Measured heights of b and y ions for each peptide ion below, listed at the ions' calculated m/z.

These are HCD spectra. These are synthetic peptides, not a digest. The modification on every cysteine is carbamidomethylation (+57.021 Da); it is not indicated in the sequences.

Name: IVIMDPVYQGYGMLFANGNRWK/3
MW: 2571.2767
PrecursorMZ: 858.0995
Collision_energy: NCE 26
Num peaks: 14
213.160 57 b2
326.244 20 b3
457.284 5 b4
572.311 7 b5
757.372 10 y13++
774.401 8 y6
821.401 8 y14++
902.933 13 y15++
992.506 11 y8
1000.994 100 y17++
1058.507 59 y18++
1124.027 54 y19++
1180.569 51 y20++
1236.631 5 y10

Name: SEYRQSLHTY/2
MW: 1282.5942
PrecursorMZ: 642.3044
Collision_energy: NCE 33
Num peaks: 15
182.081 17 y1
217.082 6 b2
283.129 22 y2
376.172 2 b6++
420.188 12 y3
452.735 2 y7++
501.244 43 b8++
534.267 8 y8++
536.246 6 b4
551.767 36 b9++
664.305 4 b5
751.337 20 b6
864.421 100 b7
1001.480 19 b8
1067.527 3 y8

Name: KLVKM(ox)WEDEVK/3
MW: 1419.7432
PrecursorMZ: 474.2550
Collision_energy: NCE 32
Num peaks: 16
147.113 100 y1
242.186 10 b2
246.181 54 y2
341.255 15 b3
375.224 10 y3
469.350 5 b4
490.251 21 y4
523.771 8 b8++
540.755 26 y8++
590.289 18 y9++
619.293 28 y5
646.831 18 y10++
802.464 3 b6
805.373 36 y6
952.408 21 y7
1080.503 8 y8

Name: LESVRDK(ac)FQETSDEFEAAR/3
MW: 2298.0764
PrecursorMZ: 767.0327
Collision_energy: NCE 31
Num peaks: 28
175.119 20 y1
243.134 51 b2
246.156 9 y2
317.193 26 y3
330.166 8 b3
435.738 10 b7++
446.236 26 y4
509.272 5 b8++
573.301 10 b9++
585.336 8 b5
593.304 51 y5
637.822 10 b10++
700.362 11 b6
722.347 56 y6
837.374 58 y7
870.468 40 b7
924.406 96 y8
927.431 7 b15++
935.932 12 y15++
985.466 7 y16++
1017.536 59 b8
1025.453 88 y9
1028.982 100 y17++
1093.503 27 y18++
1145.595 31 b9
1154.496 53 y10
1274.638 17 b10
1282.555 13 y11

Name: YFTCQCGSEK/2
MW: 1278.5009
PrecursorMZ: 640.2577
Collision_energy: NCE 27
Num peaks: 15
147.113 4 y1
276.155 2 y2
311.139 29 b2
363.187 2 y3
412.187 6 b3
420.209 6 y4
434.668 4 y7++
485.192 20 y8++
558.726 13 y9++
572.217 1 b4
580.240 10 y5
708.298 14 y6
868.329 28 y7
969.376 100 y8
1116.445 11 y9

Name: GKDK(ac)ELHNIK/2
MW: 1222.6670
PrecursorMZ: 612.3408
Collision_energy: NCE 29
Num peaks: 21
147.113 50 y1
186.124 48 b2
260.197 20 y2
301.151 23 b3
374.240 43 y3
425.725 26 b7++
471.256 7 b4
482.746 100 b8++
511.299 41 y4
519.783 26 y8++
539.288 32 b9++
583.830 14 y9++
600.299 13 b5
624.383 20 y5
713.383 13 b6
753.425 22 y6
850.442 30 b7
923.531 24 y7
964.485 26 b8
1038.558 60 y8
1077.569 19 b9

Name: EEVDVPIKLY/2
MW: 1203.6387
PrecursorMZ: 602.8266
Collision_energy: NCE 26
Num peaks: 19
182.081 22 y1
259.092 49 b2
295.165 13 y2
317.202 5 y5++
358.161 11 b3
366.736 3 y6++
423.260 22 y3
473.188 22 b4
473.784 2 y8++
512.290 2 b9++
536.344 2 y4
572.256 12 b5
633.397 100 y5
732.465 10 y6
782.393 1 b7
847.492 18 y7
910.488 1 b8
946.561 14 y8
1023.572 5 b9

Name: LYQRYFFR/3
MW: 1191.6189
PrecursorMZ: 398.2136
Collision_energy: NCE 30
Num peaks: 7
175.119 12 y1
322.187 4 y2
394.714 4 y5++
458.743 43 y6++
469.256 5 y3
540.275 100 y7++
632.319 8 y4